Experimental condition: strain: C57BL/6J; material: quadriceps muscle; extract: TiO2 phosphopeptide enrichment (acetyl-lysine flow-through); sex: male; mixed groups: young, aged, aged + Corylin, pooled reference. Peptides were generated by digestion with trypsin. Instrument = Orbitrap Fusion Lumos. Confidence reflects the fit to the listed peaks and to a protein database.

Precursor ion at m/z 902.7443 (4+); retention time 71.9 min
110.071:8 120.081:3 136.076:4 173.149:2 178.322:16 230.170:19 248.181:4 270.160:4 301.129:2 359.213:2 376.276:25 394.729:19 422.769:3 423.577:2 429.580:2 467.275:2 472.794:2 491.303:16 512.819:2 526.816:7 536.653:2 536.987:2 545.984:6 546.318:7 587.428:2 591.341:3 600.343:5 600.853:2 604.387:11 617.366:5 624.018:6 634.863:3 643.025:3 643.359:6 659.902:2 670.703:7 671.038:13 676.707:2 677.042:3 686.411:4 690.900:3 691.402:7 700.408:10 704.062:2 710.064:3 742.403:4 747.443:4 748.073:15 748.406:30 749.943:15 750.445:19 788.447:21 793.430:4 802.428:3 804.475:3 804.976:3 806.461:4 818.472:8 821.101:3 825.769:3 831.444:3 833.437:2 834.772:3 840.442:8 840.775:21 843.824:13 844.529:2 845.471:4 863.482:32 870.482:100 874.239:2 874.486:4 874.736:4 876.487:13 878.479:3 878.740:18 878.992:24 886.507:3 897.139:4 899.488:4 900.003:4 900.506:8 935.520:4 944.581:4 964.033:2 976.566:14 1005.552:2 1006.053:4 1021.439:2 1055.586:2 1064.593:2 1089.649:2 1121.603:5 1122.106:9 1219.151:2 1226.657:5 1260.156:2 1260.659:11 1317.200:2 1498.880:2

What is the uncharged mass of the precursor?
It comes to 3606.948 Da, via (m/z − 1.00728) × 4.

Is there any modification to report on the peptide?
Yes, the peptide is modified: a TMT 6/10/11-plex tag on the N-terminus, a TMT 6/10/11-plex tag on K2, oxidation on W23 and a TMT 6/10/11-plex tag on K26.

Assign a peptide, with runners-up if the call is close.
(+229.16)-GK(+229.16)AEAHFSLVHYAGTVDYNIIGW(+15.99)LDK(+229.16)
Conf.: 90%
Alternatives: nothing close

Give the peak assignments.
y1: 376.28
y2: 491.30
y3: 604.39
y4: 806.46
y5: 863.48
y6: 976.57
y7: 1089.65
b4: 844.53
b4^2: 422.77
b6^2: 526.82
b8^3: 429.58
b9^2: 700.41
b9^3: 467.28
b10: 1498.88
b10^2: 749.94
b11^2: 818.47
b11^3: 545.98
b12^2: 900.00
b13^2: 935.52
b13^3: 624.02
b14^2: 964.03
b14^3: 643.03
b15^3: 676.71
b17^2: 1121.60
b17^3: 748.07
b18^3: 802.43
b19^2: 1260.16
b19^3: 840.44
y4-H2O: 788.45
y4-H2O^2: 394.73
y5-H2O: 845.47
b7-H2O^2: 591.34
b8-H2O^2: 634.86
b9-H2O^2: 691.40
b15-H2O^2: 1005.55
b15-NH3^2: 1006.05
b16-NH3^2: 1055.59
imm(H): 110.07
imm(F): 120.08
imm(Y): 136.08
whole tag: 230.17
b11^3 isotope: 546.32
b15^3 isotope: 677.04
b17^3 isotope: 748.41
b10^2 isotope: 750.45
b19^3 isotope: 840.78
b12^2 isotope: 900.51
b17^2 isotope: 1122.11

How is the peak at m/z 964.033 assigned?
m/z 964.033 is assigned as b14^2, that is, the first 14 residues (GKAEAHFSLVHYAG), charge 2+.

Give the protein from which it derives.
Myosin-4 (Myh4, Q5SX39), residues 574 to 599.

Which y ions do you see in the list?
y1, y2, y3, y4, y5, y6 and y7.